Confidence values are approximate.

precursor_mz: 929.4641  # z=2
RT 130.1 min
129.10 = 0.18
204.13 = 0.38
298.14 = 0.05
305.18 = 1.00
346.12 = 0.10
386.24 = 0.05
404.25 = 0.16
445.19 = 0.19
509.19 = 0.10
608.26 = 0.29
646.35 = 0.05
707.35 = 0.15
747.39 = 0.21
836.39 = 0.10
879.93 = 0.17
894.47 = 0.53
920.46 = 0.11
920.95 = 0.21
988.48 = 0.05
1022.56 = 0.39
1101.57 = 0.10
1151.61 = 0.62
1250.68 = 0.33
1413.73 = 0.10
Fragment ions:
129.10 → y1-H2O
204.13 → y2
298.14 → b3-H2O
305.18 → y3
346.12 → internal SEE
386.24 → y4-H2O
404.25 → y4
445.19 → b4
509.19 → internal SEEY
608.26 → b5
646.35 → y7
747.39 → y8
879.93 → y16^2+
894.47 → y9
920.46 → p-H2O^2+
920.95 → p-NH3^2+
1022.56 → y10
1151.61 → y11
1250.68 → y12
1413.73 → y13
Best match: VSEEYVEKFTNGAVTGK (prob. 0.99)
Monoisotopic mass: 1856.9156 Da
Matched intensity: 93%
Protein match: ATP synthase subunit alpha (atpA, Q88BX2)
Protein positions: 305-321
Observed mass: 1856.914 Da

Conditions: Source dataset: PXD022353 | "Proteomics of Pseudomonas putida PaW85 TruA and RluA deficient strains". Derived from Pseudomonas putida KT2440. Digested with trypsin. Instrument = LTQ Orbitrap XL.